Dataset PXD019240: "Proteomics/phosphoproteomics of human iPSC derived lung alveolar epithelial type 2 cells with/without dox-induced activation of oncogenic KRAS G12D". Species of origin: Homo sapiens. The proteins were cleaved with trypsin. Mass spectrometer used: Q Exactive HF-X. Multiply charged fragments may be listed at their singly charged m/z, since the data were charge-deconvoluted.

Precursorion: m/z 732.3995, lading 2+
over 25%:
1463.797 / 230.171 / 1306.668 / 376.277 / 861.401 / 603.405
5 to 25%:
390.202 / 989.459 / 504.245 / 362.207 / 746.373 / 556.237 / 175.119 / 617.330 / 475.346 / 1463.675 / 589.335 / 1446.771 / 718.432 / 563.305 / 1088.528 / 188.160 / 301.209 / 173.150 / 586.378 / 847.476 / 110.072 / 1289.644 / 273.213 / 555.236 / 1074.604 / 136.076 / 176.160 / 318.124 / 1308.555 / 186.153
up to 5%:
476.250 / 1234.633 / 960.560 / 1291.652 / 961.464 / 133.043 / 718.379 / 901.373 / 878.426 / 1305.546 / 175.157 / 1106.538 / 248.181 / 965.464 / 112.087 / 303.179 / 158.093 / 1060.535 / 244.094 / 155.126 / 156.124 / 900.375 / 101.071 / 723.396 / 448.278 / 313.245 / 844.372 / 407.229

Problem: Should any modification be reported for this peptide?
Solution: Yes (a TMT 6/10/11-plex tag on the N-terminus, carbamidomethylation on C1 and a TMT 6/10/11-plex tag on K8).

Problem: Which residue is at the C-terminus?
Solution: Lysine (K)

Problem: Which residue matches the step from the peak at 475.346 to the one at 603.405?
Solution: It works out to 128.059, which fits glutamine (Q) (residue mass 128.059).

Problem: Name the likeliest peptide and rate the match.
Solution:
1) [TMT6plex]-C[Carbamidomethyl]NLEDQVK[TMT6plex], probability 0.99

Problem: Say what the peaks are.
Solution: 101.071 -> immonium Q; 133.043 -> immonium C(cam); 230.171 -> tag ion; 362.207 -> a1; 376.277 -> y1; 390.202 -> b1; 475.346 -> y2; 476.250 -> a2; 504.245 -> b2; 586.378 -> y3-17; 589.335 -> a3; 603.405 -> y3; 617.330 -> b3; 718.379 -> a4; 718.432 -> y4; 723.396 -> p-18^2; 746.373 -> b4; 844.372 -> b5-17; 847.476 -> y5; 861.401 -> b5; 960.560 -> y6; 961.464 -> a6; 989.459 -> b6; 1060.535 -> a7; 1074.604 -> y7; 1088.528 -> b7; 1463.797 -> p

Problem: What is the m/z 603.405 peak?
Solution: That peak, m/z 603.405, is y3: the last 3 residues (QVK), charge 1+.

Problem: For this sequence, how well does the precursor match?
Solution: Theory gives m/z 732.4001; the error is then -0.8 ppm.

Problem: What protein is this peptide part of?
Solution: Transport and Golgi organization protein 1 homolog (MIA3, Q5JRA6), residues 1486 to 1493.

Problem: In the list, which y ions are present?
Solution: y1, y2, y3, y4, y5, y6 and y7.